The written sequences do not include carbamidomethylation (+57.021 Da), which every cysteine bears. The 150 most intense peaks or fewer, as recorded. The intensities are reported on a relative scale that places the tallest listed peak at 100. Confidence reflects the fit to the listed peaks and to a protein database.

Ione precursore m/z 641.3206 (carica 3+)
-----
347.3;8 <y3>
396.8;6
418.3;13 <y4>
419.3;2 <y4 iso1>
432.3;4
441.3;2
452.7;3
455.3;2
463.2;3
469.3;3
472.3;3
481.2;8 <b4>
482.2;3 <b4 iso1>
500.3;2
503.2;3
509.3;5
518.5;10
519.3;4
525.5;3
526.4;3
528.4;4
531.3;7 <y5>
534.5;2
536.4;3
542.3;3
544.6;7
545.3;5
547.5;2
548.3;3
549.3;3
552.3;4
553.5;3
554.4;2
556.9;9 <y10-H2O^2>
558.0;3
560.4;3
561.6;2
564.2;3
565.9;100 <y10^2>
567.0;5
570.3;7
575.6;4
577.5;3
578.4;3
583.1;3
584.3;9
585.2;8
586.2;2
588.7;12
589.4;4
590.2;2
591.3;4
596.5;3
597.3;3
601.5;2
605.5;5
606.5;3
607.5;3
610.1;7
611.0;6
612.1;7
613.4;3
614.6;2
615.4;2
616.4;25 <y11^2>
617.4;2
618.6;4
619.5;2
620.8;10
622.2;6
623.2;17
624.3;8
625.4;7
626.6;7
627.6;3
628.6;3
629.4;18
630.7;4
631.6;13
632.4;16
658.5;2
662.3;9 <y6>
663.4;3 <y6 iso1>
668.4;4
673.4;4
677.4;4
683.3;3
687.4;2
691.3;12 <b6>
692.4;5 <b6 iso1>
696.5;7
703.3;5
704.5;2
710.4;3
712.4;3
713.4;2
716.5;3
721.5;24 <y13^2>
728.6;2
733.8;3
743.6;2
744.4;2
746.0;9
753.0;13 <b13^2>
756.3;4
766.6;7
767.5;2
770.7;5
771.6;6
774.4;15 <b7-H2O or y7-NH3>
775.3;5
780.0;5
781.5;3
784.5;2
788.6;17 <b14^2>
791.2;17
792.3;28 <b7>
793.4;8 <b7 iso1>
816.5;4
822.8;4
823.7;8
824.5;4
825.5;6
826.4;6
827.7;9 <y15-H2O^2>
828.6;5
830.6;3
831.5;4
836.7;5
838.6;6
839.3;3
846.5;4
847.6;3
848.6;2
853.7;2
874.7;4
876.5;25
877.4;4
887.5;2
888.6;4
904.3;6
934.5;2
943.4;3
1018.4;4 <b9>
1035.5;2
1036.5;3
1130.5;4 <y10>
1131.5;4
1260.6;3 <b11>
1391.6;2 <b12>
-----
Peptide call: YSETPITPELEMLAAEK
Reliability: secure
Modified residues: none | Chemical formula: C85H136N18O30S | Monoisotopic mass: 1920.9390 Da | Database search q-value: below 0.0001 | Order not fixed by the main ion series: Y1-T4, P5-I6, P8-E9, L10-E11, A15-K17

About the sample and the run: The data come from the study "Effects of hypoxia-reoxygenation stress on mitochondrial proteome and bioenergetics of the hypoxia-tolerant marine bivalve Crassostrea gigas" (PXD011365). The biological material was derived from Magallana gigas. Recorded for this sample: material: gill mitochondria; extract: phosphoprotein-enriched mitochondrial proteins. Peptides were produced with trypsin as the protease. Expect fragment mass errors of up to 0.5 m/z.